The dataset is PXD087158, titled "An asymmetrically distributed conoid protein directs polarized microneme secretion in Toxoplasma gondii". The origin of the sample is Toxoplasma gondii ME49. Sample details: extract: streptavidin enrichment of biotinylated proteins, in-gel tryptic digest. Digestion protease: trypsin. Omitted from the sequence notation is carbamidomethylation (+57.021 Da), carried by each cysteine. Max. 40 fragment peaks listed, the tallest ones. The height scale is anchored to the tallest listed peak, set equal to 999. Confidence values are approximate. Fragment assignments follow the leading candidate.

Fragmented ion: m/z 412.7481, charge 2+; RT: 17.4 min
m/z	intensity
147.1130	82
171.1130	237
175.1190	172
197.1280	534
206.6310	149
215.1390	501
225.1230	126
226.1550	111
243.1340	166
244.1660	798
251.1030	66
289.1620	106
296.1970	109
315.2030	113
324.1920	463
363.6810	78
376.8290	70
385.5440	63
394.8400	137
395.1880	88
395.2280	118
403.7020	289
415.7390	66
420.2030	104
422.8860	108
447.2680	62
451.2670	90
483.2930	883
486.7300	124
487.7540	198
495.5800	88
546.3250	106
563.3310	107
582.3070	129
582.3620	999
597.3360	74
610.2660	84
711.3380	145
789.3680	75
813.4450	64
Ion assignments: 147.1130 = y1 +K | 244.1660 = y2 +P | 315.2030 = y3 +A | 206.6310 = y4²⁺ +P | 483.2930 = y5 +A | 582.3620 = y6 +V | 243.1340 = b2 +EI | 226.1550 = y2-H2O | 225.1230 = b2-H2O | 324.1920 = b3-H2O | 395.2280 = b4-H2O | 215.1390 = a2 | 171.1130 = int. VA
Possible peptides:
- EIVAPAPK	0.99
Modified residues: none
Error: +1.6 ppm
Explained intensity: 59%
Cleavages seen: 6 of 7
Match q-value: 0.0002
Observed mass: 823.482 Da